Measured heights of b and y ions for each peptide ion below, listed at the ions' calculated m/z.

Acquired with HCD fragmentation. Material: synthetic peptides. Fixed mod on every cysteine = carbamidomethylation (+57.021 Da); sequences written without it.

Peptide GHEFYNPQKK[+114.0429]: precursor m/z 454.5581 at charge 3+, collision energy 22
195.09,0.182 (b2)
261.16,0.091 (y1)
307.68,1.000 (y4²⁺)
317.63,0.030 (b5²⁺)
324.13,0.141 (b3)
364.71,0.050 (y5²⁺)
374.66,0.152 (b6²⁺)
389.25,0.121 (y2)
423.18,0.020 (b7²⁺)
471.20,0.293 (b4)
487.21,0.010 (b8²⁺)
517.31,0.071 (y3)
584.29,0.030 (y8²⁺)
614.36,0.727 (y4)
634.26,0.525 (b5)
652.82,0.172 (y9²⁺)
728.40,0.040 (y5)
748.30,0.505 (b6)
891.47,0.020 (y6)
973.42,0.020 (b8)
1101.51,0.010 (b9)

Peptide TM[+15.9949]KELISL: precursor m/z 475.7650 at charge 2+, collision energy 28
132.10,0.390 (y1)
219.13,1.000 (y2)
249.09,0.090 (b2)
310.16,0.020 (b5²⁺)
332.22,0.030 (y3)
366.70,0.020 (b6²⁺)
377.19,0.030 (b3)
410.22,0.050 (b7²⁺)
506.23,0.090 (b4)
619.31,0.320 (b5)
702.44,0.170 (y6)
732.40,0.390 (b6)
819.43,0.130 (b7)
849.48,0.030 (y7)

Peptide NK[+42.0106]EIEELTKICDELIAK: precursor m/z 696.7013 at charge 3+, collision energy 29
147.11,0.220 (y1)
218.15,0.330 (y2)
285.16,1.000 (b2)
331.23,0.100 (y3)
414.20,0.390 (b3)
527.28,0.100 (b4)
545.30,0.240 (y9²⁺)
573.36,0.080 (y5)
652.37,0.190 (y11²⁺)
716.89,0.210 (y12²⁺)
781.41,0.340 (y13²⁺)
837.95,0.710 (y14²⁺)
848.42,0.390 (y7)
902.47,0.900 (y15²⁺)
961.50,0.280 (y8)
987.53,0.060 (y16²⁺)
1089.60,0.110 (y9)
1190.64,0.100 (y10)

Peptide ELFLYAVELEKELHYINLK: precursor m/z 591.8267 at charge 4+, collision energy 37
147.11,0.480 (y1)
243.13,0.790 (b2)
260.20,0.440 (y2)
374.24,0.860 (y3)
390.20,0.120 (b3)
394.23,0.300 (y6²⁺)
450.77,0.080 (y7²⁺)
487.32,0.570 (y4)
510.28,0.090 (y12³⁺)
543.31,0.080 (y13³⁺)
566.99,0.120 (y14³⁺)
579.34,0.400 (y9²⁺)
621.34,0.190 (y15³⁺)
643.86,0.350 (y10²⁺)
650.39,1.000 (y5)
666.35,0.060 (b5)
700.40,0.850 (y11²⁺)
702.37,0.050 (b17³⁺)
764.92,0.940 (y12²⁺)
787.45,0.670 (y6)
814.46,0.790 (y13²⁺)
849.97,0.880 (y14²⁺)
900.53,0.420 (y7)
931.51,0.370 (y15²⁺)
988.05,0.070 (y16²⁺)
1029.57,0.590 (y8)
1157.67,0.380 (y9)
1286.71,0.280 (y10)
1399.79,0.100 (y11)
1528.84,0.110 (y12)

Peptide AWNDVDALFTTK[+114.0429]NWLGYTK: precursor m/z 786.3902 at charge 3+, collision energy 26
147.11,0.050 (y1)
248.16,0.080 (y2)
258.12,0.650 (b2)
372.17,0.070 (b3)
411.22,0.040 (y3)
468.25,0.190 (y4)
487.19,0.070 (b4)
562.30,0.040 (y8²⁺)
581.33,0.090 (y5)
612.82,0.050 (y9²⁺)
663.35,0.130 (y10²⁺)
736.88,0.080 (y11²⁺)
767.41,0.090 (y6)
793.42,0.060 (y12²⁺)
828.94,0.070 (y13²⁺)
881.45,0.140 (y7)
885.41,0.040 (b8)
886.45,0.310 (y14²⁺)
935.99,0.170 (y15²⁺)
993.50,0.320 (y16²⁺)
1050.52,1.000 (y17²⁺)
1123.59,0.090 (y8)
1224.64,0.090 (y9)
1325.68,0.130 (y10)
1472.75,0.160 (y11)

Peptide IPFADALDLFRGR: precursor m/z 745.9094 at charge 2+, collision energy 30
175.12,0.070 (y1)
211.14,0.120 (b2)
232.14,0.090 (y2)
358.21,0.060 (b3)
388.24,0.010 (y3)
429.25,0.050 (b4)
474.27,0.590 (y8²⁺)
531.79,0.050 (y9²⁺)
535.31,0.030 (y4)
544.28,0.180 (b5)
567.31,0.060 (y10²⁺)
615.31,0.090 (b6)
640.84,0.150 (y11²⁺)
648.39,0.480 (y5)
689.37,1.000 (y12²⁺)
728.40,0.070 (b7)
763.42,0.070 (y6)
843.42,0.300 (b8)
876.51,0.030 (y7)
947.54,0.170 (y8)
1062.57,0.050 (y9)
1133.61,0.050 (y10)
1259.68,0.030 (b11)
1280.67,0.050 (y11)
1316.70,0.020 (b12)

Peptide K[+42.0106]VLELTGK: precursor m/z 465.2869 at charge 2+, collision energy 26
147.11,0.030 (y1)
204.13,0.110 (y2)
270.18,0.360 (b2)
305.18,0.140 (y3)
383.27,0.070 (b3)
418.27,0.120 (y4)
512.31,0.040 (b4)
547.31,0.170 (y5)
625.39,0.020 (b5)
660.39,1.000 (y6)
759.46,0.160 (y7)

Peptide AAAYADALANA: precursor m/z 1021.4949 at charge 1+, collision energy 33
143.08,0.120 (b2)
204.10,0.140 (y2)
214.12,0.570 (b3)
275.14,0.090 (y3)
377.18,0.600 (b4)
388.22,0.040 (y4)
448.22,0.390 (b5)
459.26,0.020 (y5)
563.25,1.000 (b6)
634.28,0.830 (b7)
747.37,0.440 (b8)
818.40,0.100 (b9)
932.45,0.020 (b10)

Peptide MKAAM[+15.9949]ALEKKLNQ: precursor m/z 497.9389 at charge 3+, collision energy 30
147.08,0.210 (y1)
260.14,0.100 (b2)
261.12,0.070 (y2)
310.65,0.030 (b6²⁺)
331.18,0.030 (b3)
374.20,0.010 (y3)
436.76,0.010 (y7²⁺)
472.28,0.020 (y8²⁺)
502.30,0.040 (y4)
545.80,0.080 (y9²⁺)
581.32,0.130 (y10²⁺)
616.35,0.040 (b11²⁺)
616.84,1.000 (y11²⁺)
620.29,0.070 (b6)
630.39,0.080 (y5)
673.37,0.070 (b12²⁺)
680.88,0.410 (y12²⁺)
733.37,0.050 (b7)
759.44,0.120 (y6)
872.52,0.040 (y7)
943.56,0.040 (y8)